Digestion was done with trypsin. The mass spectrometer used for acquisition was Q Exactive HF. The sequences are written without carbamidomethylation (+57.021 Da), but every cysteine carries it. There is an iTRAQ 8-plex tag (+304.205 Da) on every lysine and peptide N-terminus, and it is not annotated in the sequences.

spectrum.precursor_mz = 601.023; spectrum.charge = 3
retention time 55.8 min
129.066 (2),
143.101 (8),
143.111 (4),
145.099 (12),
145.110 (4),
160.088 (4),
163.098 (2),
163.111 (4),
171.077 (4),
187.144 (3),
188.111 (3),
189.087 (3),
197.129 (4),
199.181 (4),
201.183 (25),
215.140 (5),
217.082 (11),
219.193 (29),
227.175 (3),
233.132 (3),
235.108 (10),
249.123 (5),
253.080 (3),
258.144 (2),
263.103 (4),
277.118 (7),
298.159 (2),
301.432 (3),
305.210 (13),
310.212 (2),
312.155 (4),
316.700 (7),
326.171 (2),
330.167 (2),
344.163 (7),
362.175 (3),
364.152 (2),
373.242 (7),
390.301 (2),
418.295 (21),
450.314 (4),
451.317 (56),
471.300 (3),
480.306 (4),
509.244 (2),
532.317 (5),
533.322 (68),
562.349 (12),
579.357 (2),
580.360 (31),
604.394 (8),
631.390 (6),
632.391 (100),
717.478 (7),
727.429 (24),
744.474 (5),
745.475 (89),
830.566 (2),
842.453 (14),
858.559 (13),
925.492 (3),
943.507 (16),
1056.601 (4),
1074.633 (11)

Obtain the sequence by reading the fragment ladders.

The precursor's neutral mass is 1800.047 Da, given m/z 601.023 and charge 3+.

y-ion series, C-terminus onward, starting at 19.018 (water plus a proton):
y1 451.317: +432.299 = K(+304.21)
y2 580.360: +129.043 = E
y3 727.429: +147.069 = F
y4 842.453: +115.024 = D
y5 943.507: +101.054 = T
Between the last y ion and the whole peptide (MH+): 857.55 = residues not identified by this step

The b-ion series, read from the N-terminus, with a start of 1.007 (one proton):
b1 418.295: +417.288 = L/I with the terminal +304.21
b2 533.322: +115.027 = D
b3 632.391: +99.069 = V
b4 745.475: +113.084 = L/I
b5 858.559: +113.084 = L/I
b7 1074.633: +216.074 = tentatively D + T, or E + S, order unknown
The gap from the last b ion to the whole peptide (MH+, less water) is 708.41, which corresponds to residues not identified by this step

With a calculated mass of 1800.049 Da, IDVLITDFEK is the matched peptide. The ladders do not distinguish L from I.

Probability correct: 99%
Explained peaks: 632.391 b3 | 745.475 b4 | 533.322 b2 | 451.317 y1 | 580.360 y2 | 727.429 y3 | 418.295 b1 | 943.507 y5 | 842.453 y4 | 305.210 cleaved tag | 858.559 b5 | 562.349 y2-H2O | 217.082 TD internal | 1074.633 b7 | 235.108 DF-CO internal | 604.394 a3 | 277.118 FE internal | 717.478 a4 | 249.123 FE-CO internal | 215.140 IT internal | 197.129 IT-H2O internal | 199.181 LI-CO internal | 263.103 DF internal | 312.155 ITD-H2O internal | 189.087 TD-CO internal | 227.175 LI internal | 187.144 IT-CO internal | 925.492 y5-H2O | 390.301 a1 | 364.152 TDF internal | 330.167 ITD internal | 830.566 a5